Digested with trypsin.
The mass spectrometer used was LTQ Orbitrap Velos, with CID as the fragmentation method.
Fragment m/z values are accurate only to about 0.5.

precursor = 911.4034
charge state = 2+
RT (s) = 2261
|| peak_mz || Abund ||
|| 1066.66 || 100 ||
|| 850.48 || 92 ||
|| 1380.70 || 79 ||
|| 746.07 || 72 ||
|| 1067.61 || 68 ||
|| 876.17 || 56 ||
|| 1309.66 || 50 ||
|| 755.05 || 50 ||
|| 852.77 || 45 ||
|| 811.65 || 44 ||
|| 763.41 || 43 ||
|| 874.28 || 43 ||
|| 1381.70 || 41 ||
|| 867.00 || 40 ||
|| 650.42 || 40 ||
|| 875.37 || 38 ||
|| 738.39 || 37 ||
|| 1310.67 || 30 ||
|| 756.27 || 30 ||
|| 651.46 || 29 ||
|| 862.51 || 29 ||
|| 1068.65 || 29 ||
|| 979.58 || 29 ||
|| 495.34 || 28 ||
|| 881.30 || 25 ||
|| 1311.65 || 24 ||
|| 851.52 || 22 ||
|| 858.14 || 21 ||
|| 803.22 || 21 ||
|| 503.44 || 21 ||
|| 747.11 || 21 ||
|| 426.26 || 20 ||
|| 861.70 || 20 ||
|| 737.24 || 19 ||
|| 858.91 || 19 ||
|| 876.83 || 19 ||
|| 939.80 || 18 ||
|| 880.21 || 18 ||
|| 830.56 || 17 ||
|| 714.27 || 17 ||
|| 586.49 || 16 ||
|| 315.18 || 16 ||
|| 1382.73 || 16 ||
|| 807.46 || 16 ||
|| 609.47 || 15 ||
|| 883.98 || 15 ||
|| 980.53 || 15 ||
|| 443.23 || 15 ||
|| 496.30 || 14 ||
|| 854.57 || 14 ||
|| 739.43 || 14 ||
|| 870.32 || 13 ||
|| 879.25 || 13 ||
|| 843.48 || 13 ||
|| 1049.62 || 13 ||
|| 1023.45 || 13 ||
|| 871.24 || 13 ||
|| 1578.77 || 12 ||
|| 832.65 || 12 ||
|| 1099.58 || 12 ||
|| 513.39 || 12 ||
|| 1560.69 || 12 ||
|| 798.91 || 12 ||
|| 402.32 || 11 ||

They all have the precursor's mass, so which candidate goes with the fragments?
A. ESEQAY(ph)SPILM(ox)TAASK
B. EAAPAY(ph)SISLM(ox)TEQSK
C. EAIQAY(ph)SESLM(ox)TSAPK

(C)
Count of matched b and y ions: 5 for A, 5 for B and 16 for C.

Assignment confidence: 99%
Peaks accounted for: y10+ = 1066.66 | y8+ = 850.48 | y12+ = 1380.70 | y10+ 13C = 1067.61 | y11+ = 1309.66 | y13++ = 755.05 | y14++ = 811.65 | y7+ = 763.41 | y12+ 13C = 1381.70 | y6+ = 650.42 | b6-H2O+ = 738.39 | y11+ 13C = 1310.67 | y9+ = 979.58 | b5-H2O+ = 495.34 | y8+ 13C = 851.52 | y5+ = 503.44 | y3+ = 315.18 | y9+ 13C = 980.53 | b7+ = 843.48 | y10-NH3+ = 1049.62 | b14+ = 1578.77 | b5+ = 513.39 | b14-H2O+ = 1560.69 | y4+ = 402.32